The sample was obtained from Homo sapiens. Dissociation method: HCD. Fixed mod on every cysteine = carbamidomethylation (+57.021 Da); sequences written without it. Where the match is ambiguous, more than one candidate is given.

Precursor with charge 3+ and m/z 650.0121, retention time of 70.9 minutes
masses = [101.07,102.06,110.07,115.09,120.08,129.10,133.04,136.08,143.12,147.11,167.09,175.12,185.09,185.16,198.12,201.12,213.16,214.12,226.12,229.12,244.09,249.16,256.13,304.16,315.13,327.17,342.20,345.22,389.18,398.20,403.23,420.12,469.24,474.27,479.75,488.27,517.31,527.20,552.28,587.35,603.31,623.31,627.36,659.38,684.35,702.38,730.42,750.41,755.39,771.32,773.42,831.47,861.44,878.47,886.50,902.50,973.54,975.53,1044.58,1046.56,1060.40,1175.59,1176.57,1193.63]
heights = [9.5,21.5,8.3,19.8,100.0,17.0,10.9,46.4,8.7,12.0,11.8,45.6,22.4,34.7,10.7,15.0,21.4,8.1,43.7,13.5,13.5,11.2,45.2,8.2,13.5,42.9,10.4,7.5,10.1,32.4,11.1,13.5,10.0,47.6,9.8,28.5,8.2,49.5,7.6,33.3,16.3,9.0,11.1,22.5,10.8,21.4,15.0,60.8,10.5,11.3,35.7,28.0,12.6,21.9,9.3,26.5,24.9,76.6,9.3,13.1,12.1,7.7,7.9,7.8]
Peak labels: 175.12 (y1 +R) | 304.16 (y2 +E) | 403.23 (y3 +V) | 474.27 (y4 +A) | 587.35 (y5 +L) | 750.41 (y6 +Y) | 878.47 (y7 +Q) | 975.53 (y8 +P) | 488.27 (y8++) | 1046.56 (y9 +A) | 1193.63 (y10 +F) | 213.16 (b2 +LV) | 342.20 (b3 +E) | 684.35 (b6 +VNE) | 755.39 (b7 +A) | 861.44 (y7-NH3) | 479.75 (y8-NH3++) | 185.16 (a2) | 198.12 (int. PQ-CO) | 201.12 (int. VE-CO) | 214.12 (int. VN) | 226.12 (int. PQ) | 229.12 (int. VE) | 244.09 (int. NE) | 315.13 (int. NEA) | 389.18 (int. PQY) | 101.07 (Q immonium) | 102.06 (E immonium) | 120.08 (F immonium) | 136.08 (Y immonium)
Call: LVEVNEAFAPQYLAVER (prob. 0.99)
Modified residues: none
Theoretical neutral mass: 1947.0102 Da
Bonds covered: 13 of 16
From protein: 3-ketoacyl-CoA thiolase, mitochondrial (ACAA2, P42765)
Protein positions: 316-332
Species: Homo sapiens
Precursor neutral mass: 1947.014 Da
Order taken from the database: L1-V2, V4-E6